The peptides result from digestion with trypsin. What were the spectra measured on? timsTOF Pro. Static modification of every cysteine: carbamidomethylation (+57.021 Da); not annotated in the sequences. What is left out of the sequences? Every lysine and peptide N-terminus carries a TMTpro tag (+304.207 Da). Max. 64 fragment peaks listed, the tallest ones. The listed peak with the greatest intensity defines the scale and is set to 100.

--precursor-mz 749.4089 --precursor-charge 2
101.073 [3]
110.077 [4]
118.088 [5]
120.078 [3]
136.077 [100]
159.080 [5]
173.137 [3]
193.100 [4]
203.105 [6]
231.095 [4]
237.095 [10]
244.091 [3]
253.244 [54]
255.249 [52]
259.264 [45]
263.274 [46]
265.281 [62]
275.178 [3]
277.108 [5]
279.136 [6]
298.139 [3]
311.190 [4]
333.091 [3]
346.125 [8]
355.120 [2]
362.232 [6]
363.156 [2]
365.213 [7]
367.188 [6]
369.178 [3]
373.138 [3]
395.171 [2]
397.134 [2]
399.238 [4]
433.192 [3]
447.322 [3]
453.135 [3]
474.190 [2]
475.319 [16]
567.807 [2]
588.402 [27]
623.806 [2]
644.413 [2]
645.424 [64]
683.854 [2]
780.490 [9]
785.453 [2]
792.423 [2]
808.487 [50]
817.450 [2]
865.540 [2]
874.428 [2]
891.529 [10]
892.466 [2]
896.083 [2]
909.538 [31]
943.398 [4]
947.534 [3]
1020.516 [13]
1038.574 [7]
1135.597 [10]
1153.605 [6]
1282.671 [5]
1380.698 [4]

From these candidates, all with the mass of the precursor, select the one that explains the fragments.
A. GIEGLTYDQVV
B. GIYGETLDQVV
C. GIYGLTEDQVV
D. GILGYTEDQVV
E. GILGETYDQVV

Final answer: D, GILGYTEDQVV. How many b and y ions does each candidate match? 5 for A, 5 for B, 7 for C, 9 for D and 7 for E.

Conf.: confident
Marked peaks: [(136.077, "imm. Y"), (645.424, "b4"), (808.487, "b5"), (909.538, "b6"), (588.402, "b3"), (475.319, "b2"), (1135.597, "b8-H2O"), (891.529, "b6-H2O"), (780.490, "a5"), (346.125, "int. TED"), (1038.574, "b7"), (362.232, "b1"), (1153.605, "b8"), (118.088, "y1"), (231.095, "int. TE"), (447.322, "a2"), (244.091, "int. DQ")]